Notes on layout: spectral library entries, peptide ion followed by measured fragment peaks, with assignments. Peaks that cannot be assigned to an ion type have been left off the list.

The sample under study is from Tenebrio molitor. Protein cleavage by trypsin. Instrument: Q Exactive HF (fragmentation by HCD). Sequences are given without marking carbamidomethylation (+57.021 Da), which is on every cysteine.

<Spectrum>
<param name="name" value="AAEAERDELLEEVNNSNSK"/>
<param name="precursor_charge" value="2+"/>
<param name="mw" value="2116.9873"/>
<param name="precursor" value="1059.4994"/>
<Mz>129.1022 147.1129 234.1446 348.1870 435.2187 549.2662 663.3038 743.3444 762.3723 823.9092 891.4212 923.9390 985.4503 1050.5009 1050.9904 1098.5348 1227.5780 1228.6053 1356.6244 1455.6891</Mz>
<y>0.56 0.24 0.29 0.21 0.19 0.18 0.49 0.27 0.40 0.18 0.23 0.20 0.42 0.48 1.00 0.34 0.41 0.25 0.59 0.58</y>
<assignment>"y1-18" "y1" "y2" "y3" "y4" "y5" "y6" "b7" "y7" "y14^2" "y8" "y16^2" "b9" "p-18^2" "p-17^2" "b10" "b11" "y11-18" "b12" "b13"</assignment>
</Spectrum>
Match probability: 99%

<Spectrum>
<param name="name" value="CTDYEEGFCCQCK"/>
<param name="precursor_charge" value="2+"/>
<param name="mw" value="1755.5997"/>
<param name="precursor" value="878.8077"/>
<Mz>129.1021 130.0873 133.0437 136.0762 147.1127 234.0914 244.0757 262.0867 307.1440 359.1035 377.1107 417.1908 595.2301 755.2712 902.3413 959.3514 1088.3851 1199.4476 1217.4500 1380.5212 1495.5391</Mz>
<y>0.94 0.21 0.63 0.61 0.70 0.51 0.23 0.38 0.30 0.49 1.00 0.20 0.33 0.54 0.26 0.89 0.73 0.22 0.27 0.26 0.29</y>
<assignment>"y1-18" "y1-17" "a1" "imm(Y)" "y1" "a2" "b2-18" "b2" "y2" "b3-18" "b3" "y3-18" "y4" "y5" "y6" "y7" "y8" "y9-18" "y9" "y10" "y11"</assignment>
</Spectrum>
Match probability: 99%

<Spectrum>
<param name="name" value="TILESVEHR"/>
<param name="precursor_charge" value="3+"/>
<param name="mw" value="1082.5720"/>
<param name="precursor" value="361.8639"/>
<Mz>110.0717 158.0918 175.1190 187.1441 197.1288 215.1388 312.1793 369.6802 441.2191 540.2908 627.3226 756.3645</Mz>
<y>0.16 0.07 0.61 1.00 0.09 0.43 0.25 0.08 0.14 0.09 0.55 0.26</y>
<assignment>"imm(H)" "y1-17" "y1" "a2" "b2-18" "b2" "y2" "y6-18^2" "y3" "y4" "y5" "y6"</assignment>
</Spectrum>
Match probability: 99%

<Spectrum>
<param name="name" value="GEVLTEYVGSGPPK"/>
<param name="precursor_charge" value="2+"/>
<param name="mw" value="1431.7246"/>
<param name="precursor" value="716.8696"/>
<Mz>129.1024 130.0865 136.0757 147.1130 159.0766 169.0612 185.1647 187.0714 187.1443 197.1284 213.1597 215.1394 244.1667 258.1453 286.1397 341.2187 398.2408 485.2766 542.2949 641.3638 804.4266 933.4683 1034.5162 1147.5983</Mz>
<y>0.42 0.15 0.38 0.25 0.20 0.09 0.14 1.00 0.07 0.07 0.10 0.12 0.16 0.17 0.79 0.59 0.30 0.16 0.50 0.32 0.46 0.40 0.81 0.32</y>
<assignment>"y1-18" "y1-17" "imm(Y)" "y1" "a2" "b2-18" "VL-28 internal" "b2" "LT-28 internal" "LT-18 internal" "VL internal" "LT internal" "y2" "a3" "b3" "y3" "y4" "y5" "y6" "y7" "y8" "y9" "y10" "y11"</assignment>
</Spectrum>
Match probability: 99%